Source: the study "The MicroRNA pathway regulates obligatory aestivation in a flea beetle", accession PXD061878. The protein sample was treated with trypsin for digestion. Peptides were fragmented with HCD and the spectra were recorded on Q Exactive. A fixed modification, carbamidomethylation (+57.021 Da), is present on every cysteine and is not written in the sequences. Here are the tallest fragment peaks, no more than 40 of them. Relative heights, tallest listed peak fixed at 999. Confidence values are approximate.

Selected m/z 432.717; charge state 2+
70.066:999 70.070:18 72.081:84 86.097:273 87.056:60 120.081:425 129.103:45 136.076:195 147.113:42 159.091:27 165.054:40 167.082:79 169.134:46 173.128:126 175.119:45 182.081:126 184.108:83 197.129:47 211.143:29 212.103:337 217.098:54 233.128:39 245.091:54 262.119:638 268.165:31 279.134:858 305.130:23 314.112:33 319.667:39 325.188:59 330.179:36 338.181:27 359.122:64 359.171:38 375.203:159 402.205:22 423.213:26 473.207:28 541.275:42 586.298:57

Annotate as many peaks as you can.
182.081 is y1; 279.134 is y2; 262.119 is b2; 375.203 is b3; 586.298 is b5; 473.207 is y4-NH3; 245.091 is b2-NH3; 184.108 is internal PN-CO; 211.143 is internal LP; 212.103 is internal PN; 325.188 is internal NLP; 70.066 is imm(P); 86.097 is imm(L/I); 87.056 is imm(N); 120.081 is imm(F); 136.076 is imm(Y)

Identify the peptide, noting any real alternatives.
* FNLPNPY, 85%

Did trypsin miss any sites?
No site was missed.